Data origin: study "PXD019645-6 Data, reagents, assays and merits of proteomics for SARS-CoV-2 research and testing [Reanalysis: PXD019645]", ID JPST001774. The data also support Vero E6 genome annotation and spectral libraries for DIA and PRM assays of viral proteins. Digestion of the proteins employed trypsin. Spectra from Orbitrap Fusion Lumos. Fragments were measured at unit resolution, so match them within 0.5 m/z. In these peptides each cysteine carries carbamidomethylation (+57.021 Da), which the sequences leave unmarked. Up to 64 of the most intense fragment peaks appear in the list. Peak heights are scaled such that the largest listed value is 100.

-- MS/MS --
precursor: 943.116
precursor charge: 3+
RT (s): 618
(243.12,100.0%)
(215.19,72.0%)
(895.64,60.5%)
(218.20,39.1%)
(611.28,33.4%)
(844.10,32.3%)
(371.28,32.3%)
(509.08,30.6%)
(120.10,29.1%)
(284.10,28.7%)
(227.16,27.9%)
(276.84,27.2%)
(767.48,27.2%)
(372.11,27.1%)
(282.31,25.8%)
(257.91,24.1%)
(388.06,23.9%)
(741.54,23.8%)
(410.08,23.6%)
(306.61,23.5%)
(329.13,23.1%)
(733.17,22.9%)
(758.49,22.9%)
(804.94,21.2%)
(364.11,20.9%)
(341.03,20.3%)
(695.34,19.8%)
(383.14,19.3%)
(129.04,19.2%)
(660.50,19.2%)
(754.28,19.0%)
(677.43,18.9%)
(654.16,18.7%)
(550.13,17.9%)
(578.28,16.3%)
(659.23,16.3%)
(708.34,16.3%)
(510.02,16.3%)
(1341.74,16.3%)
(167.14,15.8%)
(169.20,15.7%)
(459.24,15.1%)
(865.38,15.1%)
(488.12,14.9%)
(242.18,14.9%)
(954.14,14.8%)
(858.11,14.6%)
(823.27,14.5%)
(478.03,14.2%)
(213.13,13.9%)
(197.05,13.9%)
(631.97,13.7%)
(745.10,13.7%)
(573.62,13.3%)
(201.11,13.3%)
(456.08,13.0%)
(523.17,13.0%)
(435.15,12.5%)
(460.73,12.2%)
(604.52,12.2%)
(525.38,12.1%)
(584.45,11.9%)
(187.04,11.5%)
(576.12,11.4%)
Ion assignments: 218.20 y2 +AK; 611.28 y5 +TYE; 584.45 y10++; 754.28 y13++ +NKP; 895.64 y16++ +GPE; 243.12 b2 +LE; 576.12 b5 +EM(+15.99)G; 129.04 y1-H2O; 201.11 y2-NH3; 329.13 y3-H2O; 858.11 y15-H2O++; 215.19 a2; 120.10 immonium F
Candidate: LEEM(+15.99)GFTDVGPENKPVSLQETYEAK
P(correct): 90%
Runners-up: nothing close
Mods: oxidation on M4
Theoretical neutral mass: 2826.3270 Da
Intensity explained: 31%
Bonds covered: 7 of 24
Precursor neutral mass: 2826.326 Da
Order not fixed by the main ion series: L1-E2, E3-G5, F6-V9, G10-E12, N13-P15, V16-E20, T21-E23, A24-K25